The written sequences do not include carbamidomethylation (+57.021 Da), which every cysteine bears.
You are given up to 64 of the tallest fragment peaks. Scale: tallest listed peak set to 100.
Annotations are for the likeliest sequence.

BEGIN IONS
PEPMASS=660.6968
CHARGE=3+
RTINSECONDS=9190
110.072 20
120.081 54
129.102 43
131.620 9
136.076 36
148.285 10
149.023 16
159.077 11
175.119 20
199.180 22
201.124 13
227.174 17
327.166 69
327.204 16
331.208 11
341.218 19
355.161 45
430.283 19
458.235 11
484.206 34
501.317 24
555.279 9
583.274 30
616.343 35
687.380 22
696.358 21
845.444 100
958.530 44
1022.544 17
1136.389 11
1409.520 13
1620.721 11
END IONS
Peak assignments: y(1) +R (175.119), y(3) +VG (331.208), y(4) +V (430.283), y(5) +A (501.317), y(6) +D (616.343), y(7) +A (687.380), y(9) +SA (845.444), y(10) +I (958.530), b(4) (355.161), b(5) +E (484.206), b(6) +V (583.274), b(7) +I (696.358), b(10) +LNV (1022.544), a(4) (327.166), a(6) (555.279), internal-SA (159.077), internal-IL-CO (199.180), internal-IS (201.124), internal-IL (227.174), internal-LNV (327.204), internal-ILN (341.218)
Putative peptide: (-17.03)-QSGVEVILNVISAADAVVGR, near certain, 99%
Modified residues: cyclisation to pyroglutamate on the N-terminus
Precursor error: -0.1 ppm
Precursor neutral mass: 1979.069 Da
Residues the ladder does not order: Q1-V4, L8-V10, S12-A13, V18-G19

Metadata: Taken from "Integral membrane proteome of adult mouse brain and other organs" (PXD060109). The specimen is from Mus musculus. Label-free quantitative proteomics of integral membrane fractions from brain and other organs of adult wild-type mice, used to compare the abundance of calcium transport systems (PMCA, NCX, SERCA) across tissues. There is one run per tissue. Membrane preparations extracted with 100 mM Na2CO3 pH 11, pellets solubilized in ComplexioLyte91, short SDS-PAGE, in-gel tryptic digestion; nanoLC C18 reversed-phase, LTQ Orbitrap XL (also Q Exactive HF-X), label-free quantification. Experimental condition: genotype: wild type; material: bladder; extract: integral membrane fraction (carbonate-extracted); time: adult. Cleaved with trypsin.